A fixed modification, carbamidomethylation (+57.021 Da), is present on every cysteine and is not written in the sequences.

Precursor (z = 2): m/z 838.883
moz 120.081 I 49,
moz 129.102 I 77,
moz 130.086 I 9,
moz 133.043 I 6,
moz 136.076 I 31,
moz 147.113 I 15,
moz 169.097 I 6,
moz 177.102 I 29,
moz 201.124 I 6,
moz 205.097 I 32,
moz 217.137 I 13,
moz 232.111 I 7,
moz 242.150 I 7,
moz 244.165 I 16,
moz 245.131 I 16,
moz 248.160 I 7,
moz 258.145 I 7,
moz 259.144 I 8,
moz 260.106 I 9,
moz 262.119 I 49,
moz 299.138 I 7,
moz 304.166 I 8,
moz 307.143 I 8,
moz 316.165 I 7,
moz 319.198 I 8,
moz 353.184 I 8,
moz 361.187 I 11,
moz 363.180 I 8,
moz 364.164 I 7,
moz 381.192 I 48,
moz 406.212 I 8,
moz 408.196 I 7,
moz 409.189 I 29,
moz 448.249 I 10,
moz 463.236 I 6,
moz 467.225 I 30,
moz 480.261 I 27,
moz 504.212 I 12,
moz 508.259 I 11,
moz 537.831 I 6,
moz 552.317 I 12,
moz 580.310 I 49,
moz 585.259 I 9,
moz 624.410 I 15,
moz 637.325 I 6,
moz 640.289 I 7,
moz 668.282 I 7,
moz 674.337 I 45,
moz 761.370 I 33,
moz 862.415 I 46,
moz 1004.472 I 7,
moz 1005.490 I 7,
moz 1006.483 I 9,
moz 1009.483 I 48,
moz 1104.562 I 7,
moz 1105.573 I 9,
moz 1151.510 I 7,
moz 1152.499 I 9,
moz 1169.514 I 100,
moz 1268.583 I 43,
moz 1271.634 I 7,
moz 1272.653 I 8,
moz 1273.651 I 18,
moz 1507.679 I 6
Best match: GFGFVCFTSPEEATK, very high
Modifications: only the fixed ones | Formula: C76H109N17O24S | Share of listed intensity explained: 66% | Protein: Polyadenylate-binding protein (PSYICH_LOCUS9933, A0A9P0GGU6) | Residues: 336-350 | Order not fixed by the main ion series: G1-F2, P10-E12
Identified fragments: 120.081 is immonium F, 129.102 is y1-H2O, 130.086 is y1-NH3, 133.043 is immonium C(cam), 147.113 is y1, 177.102 is a2, 205.097 is b2, 232.111 is internal VC-CO, 248.160 is y2, 260.106 is internal VC, 262.119 is b3, 304.166 is internal GFV, 319.198 is y3, 381.192 is y7++, 409.189 is b4, 480.261 is a5, 508.259 is b5, 585.259 is y10++, 640.289 is a6, 668.282 is b6, 674.337 is y6, 761.370 is y7, 862.415 is y8, 1009.483 is y9, 1151.510 is y10-H2O, 1152.499 is y10-NH3, 1169.514 is y10, 1268.583 is y11

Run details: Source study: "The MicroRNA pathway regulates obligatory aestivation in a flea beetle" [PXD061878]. Biological source: Psylliodes chrysocephalus. Sample details: material: whole body, adult females (pool of 4). The digest was prepared with trypsin. Fragmentation: HCD; instrument: Q Exactive.